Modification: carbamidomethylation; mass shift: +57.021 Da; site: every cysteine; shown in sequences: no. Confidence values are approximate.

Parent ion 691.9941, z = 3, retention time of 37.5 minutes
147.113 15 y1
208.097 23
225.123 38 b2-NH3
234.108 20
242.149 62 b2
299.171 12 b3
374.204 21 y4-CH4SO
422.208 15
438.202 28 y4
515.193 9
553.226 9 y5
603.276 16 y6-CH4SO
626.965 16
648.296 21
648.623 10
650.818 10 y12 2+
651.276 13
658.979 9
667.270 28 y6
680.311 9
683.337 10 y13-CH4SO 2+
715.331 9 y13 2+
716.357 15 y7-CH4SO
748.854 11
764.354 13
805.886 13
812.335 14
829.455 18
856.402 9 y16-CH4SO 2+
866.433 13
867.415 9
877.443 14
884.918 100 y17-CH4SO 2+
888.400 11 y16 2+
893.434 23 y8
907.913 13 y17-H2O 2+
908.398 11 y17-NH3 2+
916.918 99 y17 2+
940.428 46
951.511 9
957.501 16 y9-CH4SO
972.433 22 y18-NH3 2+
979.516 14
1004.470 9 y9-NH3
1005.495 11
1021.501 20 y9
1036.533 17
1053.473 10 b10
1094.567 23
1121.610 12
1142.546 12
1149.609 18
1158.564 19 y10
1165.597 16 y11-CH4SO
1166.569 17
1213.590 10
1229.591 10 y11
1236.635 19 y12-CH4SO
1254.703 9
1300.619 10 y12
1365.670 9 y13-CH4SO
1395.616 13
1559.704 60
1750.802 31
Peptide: LQGTNMEAAHQLINDSGM(+15.99)K (firm)
Modified residues: oxidation on M18; Calculated mass: 2072.9619 Da; Error: -0.7 ppm; Cleavages seen: 12 of 18; Source protein: Succinate--CoA ligase [ADP-forming] subunit beta, mitochondrial (SMACR_00014, A0A8S8ZFW9); Precursor neutral mass: 2072.960 Da; Order not fixed by the main ion series: L1-Q2, T4-M6, S16-M18

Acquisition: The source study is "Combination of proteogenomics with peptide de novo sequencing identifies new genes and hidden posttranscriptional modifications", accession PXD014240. Material from Sordaria macrospora was analysed. Experimental condition: strain: R19027 (wild type); genotype: wild type; genome: PRJNA391581; material: mycelium; time: 7 days; medium: BMM liquid medium; method: trypsin digestion, pH 8. Proteolysis: trypsin.